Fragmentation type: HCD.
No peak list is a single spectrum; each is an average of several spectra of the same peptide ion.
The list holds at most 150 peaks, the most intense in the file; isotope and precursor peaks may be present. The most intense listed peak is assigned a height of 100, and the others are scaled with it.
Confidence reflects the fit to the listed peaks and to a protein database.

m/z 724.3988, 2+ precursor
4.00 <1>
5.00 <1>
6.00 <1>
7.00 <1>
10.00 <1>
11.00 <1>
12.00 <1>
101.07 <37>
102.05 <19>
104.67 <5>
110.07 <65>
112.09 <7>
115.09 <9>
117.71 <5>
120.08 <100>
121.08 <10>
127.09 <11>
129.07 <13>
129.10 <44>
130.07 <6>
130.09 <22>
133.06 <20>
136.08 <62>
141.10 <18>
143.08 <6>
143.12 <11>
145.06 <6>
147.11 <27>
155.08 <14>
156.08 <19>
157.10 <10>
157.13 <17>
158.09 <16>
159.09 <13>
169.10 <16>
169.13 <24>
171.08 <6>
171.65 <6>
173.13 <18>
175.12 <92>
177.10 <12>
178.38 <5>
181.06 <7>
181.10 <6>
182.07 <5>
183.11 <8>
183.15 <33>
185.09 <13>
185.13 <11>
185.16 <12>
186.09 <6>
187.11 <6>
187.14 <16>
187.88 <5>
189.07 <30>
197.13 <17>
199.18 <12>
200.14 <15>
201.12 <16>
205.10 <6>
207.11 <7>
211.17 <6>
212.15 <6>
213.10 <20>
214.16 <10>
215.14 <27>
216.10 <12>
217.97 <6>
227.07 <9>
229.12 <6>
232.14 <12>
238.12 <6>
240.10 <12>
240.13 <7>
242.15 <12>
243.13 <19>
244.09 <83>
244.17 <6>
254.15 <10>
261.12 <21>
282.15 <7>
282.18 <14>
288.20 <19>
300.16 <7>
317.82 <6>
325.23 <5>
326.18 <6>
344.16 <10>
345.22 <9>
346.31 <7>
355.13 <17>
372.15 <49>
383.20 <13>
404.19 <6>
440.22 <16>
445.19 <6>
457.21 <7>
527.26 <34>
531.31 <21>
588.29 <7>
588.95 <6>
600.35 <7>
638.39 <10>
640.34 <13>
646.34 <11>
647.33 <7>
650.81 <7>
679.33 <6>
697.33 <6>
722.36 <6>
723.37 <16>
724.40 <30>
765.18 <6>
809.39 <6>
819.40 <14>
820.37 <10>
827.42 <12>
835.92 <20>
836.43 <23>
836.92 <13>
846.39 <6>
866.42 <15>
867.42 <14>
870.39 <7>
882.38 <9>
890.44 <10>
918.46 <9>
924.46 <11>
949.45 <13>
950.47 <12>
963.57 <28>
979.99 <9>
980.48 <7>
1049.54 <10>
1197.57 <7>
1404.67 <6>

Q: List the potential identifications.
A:
* DQQIPLLISGGIGH (99%)

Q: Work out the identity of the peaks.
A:
101.07: imm(Q)
110.07: imm(H)
156.08: y1
213.10: y2
216.10: a2
227.07: b2-17
244.09: b2
326.18: y3
344.16: a3
355.13: b3-17
372.15: b3
383.20: y4
440.22: y5
527.26: y6
640.34: y7
724.40: parent^2
963.57: y10

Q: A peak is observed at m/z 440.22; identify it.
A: m/z 440.22 corresponds to y5, i.e. the last 5 residues (GGIGH), charge 1+.

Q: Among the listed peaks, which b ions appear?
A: b2 and b3.